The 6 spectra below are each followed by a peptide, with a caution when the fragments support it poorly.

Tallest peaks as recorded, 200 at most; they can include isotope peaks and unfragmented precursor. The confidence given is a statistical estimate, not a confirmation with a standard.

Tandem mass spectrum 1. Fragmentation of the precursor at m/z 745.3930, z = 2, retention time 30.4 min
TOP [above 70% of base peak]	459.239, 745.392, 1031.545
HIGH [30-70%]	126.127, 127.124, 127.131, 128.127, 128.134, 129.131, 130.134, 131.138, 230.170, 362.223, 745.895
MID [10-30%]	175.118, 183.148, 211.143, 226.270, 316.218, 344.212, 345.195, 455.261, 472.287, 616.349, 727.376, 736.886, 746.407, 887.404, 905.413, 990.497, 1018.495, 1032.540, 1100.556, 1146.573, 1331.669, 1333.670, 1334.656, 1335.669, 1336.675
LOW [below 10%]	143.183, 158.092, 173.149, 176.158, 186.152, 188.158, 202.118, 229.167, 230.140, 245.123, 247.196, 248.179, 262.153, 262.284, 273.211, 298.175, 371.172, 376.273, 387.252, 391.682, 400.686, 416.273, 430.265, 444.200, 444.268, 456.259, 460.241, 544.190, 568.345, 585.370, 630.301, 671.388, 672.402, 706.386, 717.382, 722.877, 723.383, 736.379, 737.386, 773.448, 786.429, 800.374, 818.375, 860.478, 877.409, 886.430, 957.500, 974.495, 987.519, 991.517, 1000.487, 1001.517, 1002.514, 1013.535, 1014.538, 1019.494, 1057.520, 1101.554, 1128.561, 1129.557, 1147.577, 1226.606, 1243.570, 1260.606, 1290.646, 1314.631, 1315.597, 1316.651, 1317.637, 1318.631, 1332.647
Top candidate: [TMT6plex]-NN[Deamidated]GNSTSLPLSR
How sure: very high, 99%
Other contenders: none
Precursor mass error: -1.4 ppm
Matched intensity: 72%
Protein's organism: Homo sapiens
Measured neutral mass: 1488.771 Da
Assigned peaks: 126.13 is reporter, 127.12 is reporter, 127.13 is reporter, 128.13 is reporter, 128.13 is reporter, 129.13 is reporter, 130.13 is reporter, 131.14 is reporter, 158.09 is y1-NH3, 175.12 is y1, 183.15 is internal-LP-CO, 211.14 is internal-LP, 230.17 is cleaved tag, 245.12 is y2-NH3, 262.15 is y2, 298.18 is internal-SLP, 316.22 is a1, 344.21 is b1, 455.26 is y4-NH3, 459.24 is b2, 460.24 is b2 iso1, 472.29 is y4, 568.35 is y5-NH3, 585.37 is y5, 630.30 is b4, 672.40 is y6, 736.38 is precursor-H2O 2+, 745.39 is precursor 2+, 745.90 is precursor 2+ iso1, 773.45 is y7, 800.37 is b6-H2O, 818.38 is b6, 860.48 is y8, 887.40 is b7-H2O, 905.41 is b7, 957.50 is y9-NH3, 990.50 is a8, 1000.49 is b8-H2O, 1013.54 is y10-H2O, 1014.54 is y10-H2O iso1, 1018.50 is b8, 1019.49 is b8 iso1, 1031.55 is y10, 1032.54 is y10 iso1, 1128.56 is y11-H2O, 1129.56 is y11-H2O iso1, 1146.57 is y11, 1147.58 is y11 iso1

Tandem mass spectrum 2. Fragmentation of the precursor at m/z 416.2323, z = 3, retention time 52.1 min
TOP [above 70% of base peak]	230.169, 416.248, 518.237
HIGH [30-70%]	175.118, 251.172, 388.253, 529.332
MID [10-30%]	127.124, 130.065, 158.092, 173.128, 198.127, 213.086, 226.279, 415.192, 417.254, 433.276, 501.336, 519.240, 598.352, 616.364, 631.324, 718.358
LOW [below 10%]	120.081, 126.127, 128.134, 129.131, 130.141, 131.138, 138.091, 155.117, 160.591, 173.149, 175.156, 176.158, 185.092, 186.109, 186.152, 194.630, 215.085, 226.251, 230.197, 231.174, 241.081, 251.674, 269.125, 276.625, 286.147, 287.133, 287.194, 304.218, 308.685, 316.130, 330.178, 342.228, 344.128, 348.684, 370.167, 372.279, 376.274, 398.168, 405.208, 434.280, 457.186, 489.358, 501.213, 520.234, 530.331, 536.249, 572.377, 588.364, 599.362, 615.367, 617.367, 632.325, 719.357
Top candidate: none found
Measured neutral mass: 1245.675 Da

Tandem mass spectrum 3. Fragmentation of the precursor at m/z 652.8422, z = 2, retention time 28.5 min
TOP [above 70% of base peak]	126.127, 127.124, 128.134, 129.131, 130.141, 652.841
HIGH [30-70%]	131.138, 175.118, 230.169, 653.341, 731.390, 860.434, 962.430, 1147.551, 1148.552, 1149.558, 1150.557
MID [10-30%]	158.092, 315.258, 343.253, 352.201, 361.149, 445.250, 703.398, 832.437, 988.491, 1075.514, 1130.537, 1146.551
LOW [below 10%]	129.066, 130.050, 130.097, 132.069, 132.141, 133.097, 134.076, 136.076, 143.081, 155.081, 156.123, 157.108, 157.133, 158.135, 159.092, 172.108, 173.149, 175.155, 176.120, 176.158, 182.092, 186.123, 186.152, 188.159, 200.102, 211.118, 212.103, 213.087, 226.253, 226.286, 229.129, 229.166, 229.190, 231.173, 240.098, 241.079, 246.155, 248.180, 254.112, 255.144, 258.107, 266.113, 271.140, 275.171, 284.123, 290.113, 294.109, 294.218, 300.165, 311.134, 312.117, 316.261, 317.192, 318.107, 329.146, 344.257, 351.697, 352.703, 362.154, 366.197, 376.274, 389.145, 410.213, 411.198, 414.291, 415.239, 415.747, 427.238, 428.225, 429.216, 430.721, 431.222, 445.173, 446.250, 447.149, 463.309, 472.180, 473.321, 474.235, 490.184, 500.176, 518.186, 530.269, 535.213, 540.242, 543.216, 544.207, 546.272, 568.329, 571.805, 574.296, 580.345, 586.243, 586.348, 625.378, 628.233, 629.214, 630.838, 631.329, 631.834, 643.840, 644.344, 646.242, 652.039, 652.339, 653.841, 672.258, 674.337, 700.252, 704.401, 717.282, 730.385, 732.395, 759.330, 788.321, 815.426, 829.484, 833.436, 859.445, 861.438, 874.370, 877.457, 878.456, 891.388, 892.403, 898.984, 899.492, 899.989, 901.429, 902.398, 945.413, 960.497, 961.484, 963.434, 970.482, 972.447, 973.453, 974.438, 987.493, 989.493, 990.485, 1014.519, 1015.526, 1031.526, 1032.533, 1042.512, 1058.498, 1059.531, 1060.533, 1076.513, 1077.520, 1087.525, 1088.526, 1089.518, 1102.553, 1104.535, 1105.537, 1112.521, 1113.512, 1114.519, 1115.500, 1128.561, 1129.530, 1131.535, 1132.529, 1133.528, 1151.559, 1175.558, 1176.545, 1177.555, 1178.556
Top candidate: [TMT6plex]-IAD[Dehydrated]GYEQAAR
How sure: high, 85%
Other contenders: other (very low, 15%)
Precursor mass error: -1.9 ppm
Matched intensity: 69%
Protein's organism: Homo sapiens
Measured neutral mass: 1303.670 Da
Assigned peaks: 126.13 is reporter, 127.12 is reporter, 128.13 is reporter, 129.13 is reporter, 130.14 is reporter, 131.14 is reporter, 132.14 is reporter iso1, 136.08 is Y immonium, 143.08 is internal-AA, 157.11 is y1-H2O, 158.09 is y1-NH3, 172.11 is internal-QA-CO, 175.12 is y1, 176.12 is y1 iso1, 200.10 is internal-QA, 229.13 is y2-NH3, 230.17 is cleaved tag, 231.17 is cleaved tag iso1, 240.10 is internal-EQ-H2O, 246.16 is y2, 258.11 is internal-EQ, 271.14 is internal-QAA, 300.17 is y3-NH3, 311.13 is internal-EQA-H2O, 315.26 is a1, 316.26 is a1 iso1, 317.19 is y3, 318.11 is internal-D[Dehydrated]GY, 329.15 is internal-EQA, 343.25 is b1, 344.26 is b1 iso1, 389.15 is internal-AD[Dehydrated]GY, 414.29 is b2, 427.24 is y4-H2O, 428.23 is y4-NH3, 445.25 is y4, 446.25 is y4 iso1, 447.15 is internal-D[Dehydrated]GYE, 568.33 is b4, 574.30 is y5, 643.84 is precursor-H2O 2+, 644.34 is precursor-H2O 2+ iso1, 652.84 is precursor 2+, 653.34 is precursor 2+ iso1, 653.84 is precursor 2+ iso2, 703.40 is a5, 704.40 is a5 iso1, 731.39 is b5, 732.40 is b5 iso1, 832.44 is a6, 833.44 is a6 iso1, 860.43 is b6, 861.44 is b6 iso1, 874.37 is y8-NH3, 891.39 is y8, 960.50 is a7, 962.43 is y9, 963.43 is y9 iso1, 970.48 is b7-H2O, 988.49 is b7, 989.49 is b7 iso1, 1031.53 is a8, 1032.53 is a8 iso1, 1059.53 is b8, 1060.53 is b8 iso1

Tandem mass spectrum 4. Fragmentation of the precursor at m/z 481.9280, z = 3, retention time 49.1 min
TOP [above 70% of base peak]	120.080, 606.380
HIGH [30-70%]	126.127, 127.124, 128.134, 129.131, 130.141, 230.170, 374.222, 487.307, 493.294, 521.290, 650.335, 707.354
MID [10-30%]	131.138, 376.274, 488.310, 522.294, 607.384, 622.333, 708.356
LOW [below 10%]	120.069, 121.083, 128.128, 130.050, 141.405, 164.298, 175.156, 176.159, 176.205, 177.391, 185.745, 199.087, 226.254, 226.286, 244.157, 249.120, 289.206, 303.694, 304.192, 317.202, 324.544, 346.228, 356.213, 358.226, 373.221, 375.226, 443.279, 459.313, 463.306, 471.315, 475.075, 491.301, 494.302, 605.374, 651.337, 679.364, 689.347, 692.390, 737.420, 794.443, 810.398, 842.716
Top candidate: [TMT6plex]-SGFEGMFT[Dehydrated]K[TMT6plex]
How sure: high, 90%
Other contenders: none
Precursor mass error: -0.8 ppm
Matched intensity: 82%
Protein's organism: Homo sapiens
Measured neutral mass: 1442.762 Da
Assigned peaks: 120.08 is F immonium, 121.08 is F immonium iso1, 126.13 is reporter, 127.12 is reporter, 128.13 is reporter, 128.13 is reporter, 129.13 is reporter, 130.14 is reporter, 131.14 is reporter, 230.17 is cleaved tag, 289.21 is a1, 303.69 is y3 2+, 317.20 is b1, 346.23 is a2, 356.21 is b2-H2O, 374.22 is b2, 375.23 is b2 iso1, 376.27 is y1, 459.31 is y2, 493.29 is a3, 494.30 is a3 iso1, 521.29 is b3, 522.29 is b3 iso1, 606.38 is y3, 607.38 is y3 iso1, 650.34 is b4, 651.34 is b4 iso1, 679.36 is a5, 689.35 is b5-H2O, 707.35 is b5, 708.36 is b5 iso1, 737.42 is y4, 794.44 is y5

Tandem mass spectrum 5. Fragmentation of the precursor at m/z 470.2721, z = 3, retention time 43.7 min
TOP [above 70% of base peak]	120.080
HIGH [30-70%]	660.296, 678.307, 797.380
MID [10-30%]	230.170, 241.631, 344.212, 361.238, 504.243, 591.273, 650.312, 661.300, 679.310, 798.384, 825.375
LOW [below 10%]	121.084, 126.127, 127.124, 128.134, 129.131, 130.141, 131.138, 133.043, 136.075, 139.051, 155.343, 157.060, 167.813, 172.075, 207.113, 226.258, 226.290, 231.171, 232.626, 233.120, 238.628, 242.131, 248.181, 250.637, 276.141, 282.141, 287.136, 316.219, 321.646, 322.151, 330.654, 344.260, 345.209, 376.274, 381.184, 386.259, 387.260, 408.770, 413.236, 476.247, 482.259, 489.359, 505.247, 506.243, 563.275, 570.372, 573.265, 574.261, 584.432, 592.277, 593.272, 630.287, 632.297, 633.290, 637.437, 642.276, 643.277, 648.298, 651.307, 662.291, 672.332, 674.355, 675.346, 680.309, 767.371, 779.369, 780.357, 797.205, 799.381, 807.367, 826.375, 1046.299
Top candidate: none found
Measured neutral mass: 1407.794 Da

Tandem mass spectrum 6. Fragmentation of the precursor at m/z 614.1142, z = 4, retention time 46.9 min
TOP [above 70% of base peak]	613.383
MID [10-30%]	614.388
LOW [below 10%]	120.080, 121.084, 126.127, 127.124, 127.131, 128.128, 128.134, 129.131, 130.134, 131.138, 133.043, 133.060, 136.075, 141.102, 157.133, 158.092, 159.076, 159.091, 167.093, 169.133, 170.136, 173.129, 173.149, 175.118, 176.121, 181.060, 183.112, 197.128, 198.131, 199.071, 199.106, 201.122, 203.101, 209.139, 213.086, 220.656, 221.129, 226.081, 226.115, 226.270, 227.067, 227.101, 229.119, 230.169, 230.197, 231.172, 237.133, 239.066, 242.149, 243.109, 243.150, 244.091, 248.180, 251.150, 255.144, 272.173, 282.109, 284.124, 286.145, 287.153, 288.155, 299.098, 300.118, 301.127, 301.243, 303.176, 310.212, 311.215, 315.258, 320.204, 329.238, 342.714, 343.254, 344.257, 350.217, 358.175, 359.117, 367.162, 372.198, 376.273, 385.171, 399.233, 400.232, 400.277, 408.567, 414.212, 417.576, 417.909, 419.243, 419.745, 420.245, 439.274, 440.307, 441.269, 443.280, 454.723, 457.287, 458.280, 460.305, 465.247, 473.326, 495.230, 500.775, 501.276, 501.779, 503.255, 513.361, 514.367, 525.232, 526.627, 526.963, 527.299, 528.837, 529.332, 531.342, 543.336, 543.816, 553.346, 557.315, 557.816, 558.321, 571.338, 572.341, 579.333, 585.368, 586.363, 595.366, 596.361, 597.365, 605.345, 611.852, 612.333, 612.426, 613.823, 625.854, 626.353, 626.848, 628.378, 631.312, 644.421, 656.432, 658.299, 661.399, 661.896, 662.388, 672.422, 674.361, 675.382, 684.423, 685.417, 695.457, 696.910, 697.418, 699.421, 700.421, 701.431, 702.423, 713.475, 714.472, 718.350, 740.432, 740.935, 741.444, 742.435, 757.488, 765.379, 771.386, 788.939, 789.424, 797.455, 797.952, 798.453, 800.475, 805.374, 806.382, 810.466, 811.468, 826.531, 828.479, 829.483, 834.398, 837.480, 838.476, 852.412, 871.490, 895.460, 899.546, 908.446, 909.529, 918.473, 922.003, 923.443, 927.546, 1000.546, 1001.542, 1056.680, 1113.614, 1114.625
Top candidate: [TMT6plex]-VALVTFNSAAH[Carbamidomethyl]NK[TMT6plex]PSLIR
How sure: moderate, 70%
Other contenders: other (very low, 30%)
Measured neutral mass: 2452.428 Da
Assigned peaks: 120.08 is F immonium, 121.08 is F immonium iso1, 126.13 is reporter, 127.12 is reporter, 127.13 is reporter, 128.13 is reporter, 128.13 is reporter, 129.13 is reporter, 130.13 is reporter, 131.14 is reporter, 158.09 is y1-NH3, 175.12 is y1, 176.12 is y1 iso1, 230.17 is cleaved tag, 231.17 is cleaved tag iso1, 301.24 is a1, 329.24 is b1, 400.28 is b2, 441.27 is y9 3+, 513.36 is b3, 514.37 is b3 iso1, 528.84 is y7 2+, 585.37 is y5, 612.43 is b4, 661.40 is y9 2+, 661.90 is y9 2+ iso1, 695.46 is b5-H2O, 696.91 is y10 2+, 697.42 is y10 2+ iso1, 713.48 is b5, 740.43 is y11 2+, 740.94 is y11 2+ iso1, 788.94 is y12-NH3 2+, 797.46 is y12 2+, 797.95 is y12 2+ iso1, 798.45 is y12 2+ iso2, 1056.68 is y7

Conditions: Species: Homo sapiens. The sample: strain: SaOS-2; material: osteosarcoma cells; tmt mix: MST4 overexpression and empty vector control, three replicates each. Protease: trypsin. Spectra from Orbitrap Fusion, fragmentation method HCD.